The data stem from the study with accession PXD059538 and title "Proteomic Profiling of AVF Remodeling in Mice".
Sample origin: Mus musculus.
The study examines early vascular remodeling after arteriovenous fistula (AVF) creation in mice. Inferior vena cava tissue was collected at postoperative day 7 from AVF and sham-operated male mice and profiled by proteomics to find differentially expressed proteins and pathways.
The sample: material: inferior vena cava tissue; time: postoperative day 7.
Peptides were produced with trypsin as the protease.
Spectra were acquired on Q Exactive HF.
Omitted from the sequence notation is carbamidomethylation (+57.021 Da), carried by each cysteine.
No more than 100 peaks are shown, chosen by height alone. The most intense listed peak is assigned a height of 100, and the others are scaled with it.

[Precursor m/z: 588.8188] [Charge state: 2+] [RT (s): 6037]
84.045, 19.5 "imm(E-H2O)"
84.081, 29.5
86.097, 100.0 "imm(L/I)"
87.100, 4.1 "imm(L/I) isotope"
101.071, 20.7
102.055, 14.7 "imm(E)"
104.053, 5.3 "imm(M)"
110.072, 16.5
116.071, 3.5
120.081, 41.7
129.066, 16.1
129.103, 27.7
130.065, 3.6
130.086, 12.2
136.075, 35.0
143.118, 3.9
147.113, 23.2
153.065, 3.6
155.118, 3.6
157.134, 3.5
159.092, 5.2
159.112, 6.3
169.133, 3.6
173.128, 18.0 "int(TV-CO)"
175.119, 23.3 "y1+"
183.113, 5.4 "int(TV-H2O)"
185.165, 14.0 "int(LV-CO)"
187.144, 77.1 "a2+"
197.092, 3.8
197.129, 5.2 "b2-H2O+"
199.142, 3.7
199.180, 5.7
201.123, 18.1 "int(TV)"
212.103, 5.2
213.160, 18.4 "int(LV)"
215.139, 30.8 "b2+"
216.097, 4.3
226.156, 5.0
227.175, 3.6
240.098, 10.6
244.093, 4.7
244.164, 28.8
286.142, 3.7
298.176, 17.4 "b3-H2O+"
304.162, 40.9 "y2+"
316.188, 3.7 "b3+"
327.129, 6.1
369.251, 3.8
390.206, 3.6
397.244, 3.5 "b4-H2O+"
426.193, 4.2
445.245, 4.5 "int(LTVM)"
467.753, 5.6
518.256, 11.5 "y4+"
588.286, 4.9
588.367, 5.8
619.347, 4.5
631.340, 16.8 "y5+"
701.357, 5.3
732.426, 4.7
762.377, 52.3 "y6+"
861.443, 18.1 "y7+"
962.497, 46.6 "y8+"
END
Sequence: TLTVMLVDER 99%
Monoisotopic mass: 1175.6220 Da
Share of listed intensity explained: 60%
Protein: Filamin A-interacting protein 1-like (Filip1l, Q6P6L0)
Position in protein: 493-502
Species: Mus musculus